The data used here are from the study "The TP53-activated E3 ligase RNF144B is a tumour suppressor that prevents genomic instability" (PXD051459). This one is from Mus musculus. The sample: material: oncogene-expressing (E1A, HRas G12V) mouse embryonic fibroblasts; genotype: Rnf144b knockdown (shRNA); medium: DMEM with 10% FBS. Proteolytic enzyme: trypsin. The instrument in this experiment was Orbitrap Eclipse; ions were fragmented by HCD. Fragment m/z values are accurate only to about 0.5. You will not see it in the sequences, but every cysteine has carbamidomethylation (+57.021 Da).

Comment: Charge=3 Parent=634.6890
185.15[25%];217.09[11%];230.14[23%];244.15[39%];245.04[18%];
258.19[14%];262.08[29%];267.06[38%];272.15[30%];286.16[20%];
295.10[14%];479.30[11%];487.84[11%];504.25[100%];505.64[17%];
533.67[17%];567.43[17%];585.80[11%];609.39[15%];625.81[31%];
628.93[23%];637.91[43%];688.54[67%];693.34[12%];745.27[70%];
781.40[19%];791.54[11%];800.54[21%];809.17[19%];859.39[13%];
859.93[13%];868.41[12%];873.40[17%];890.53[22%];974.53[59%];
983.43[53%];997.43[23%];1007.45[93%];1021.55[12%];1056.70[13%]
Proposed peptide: LATQLTGPVMPIRN(deam)VYK (fairly confident, 90%)
PTMs: deamidation on N14 | Molecular formula: C86H144N22O24S | Theoretical neutral mass: 1901.0445 Da | Precursor error: +0.4 ppm | Species: Mus musculus | Measured neutral mass: 1901.045 Da
Peaks accounted for:
185.15 → b2
258.19 → a3
286.16 → b3
609.39 → y10^2
628.93 → precursor-18^3
637.91 → y11^2
688.54 → y12^2
745.27 → y13^2
809.17 → y14^2
859.39 → y15^2
873.40 → y7-17
890.53 → y7
1021.55 → y8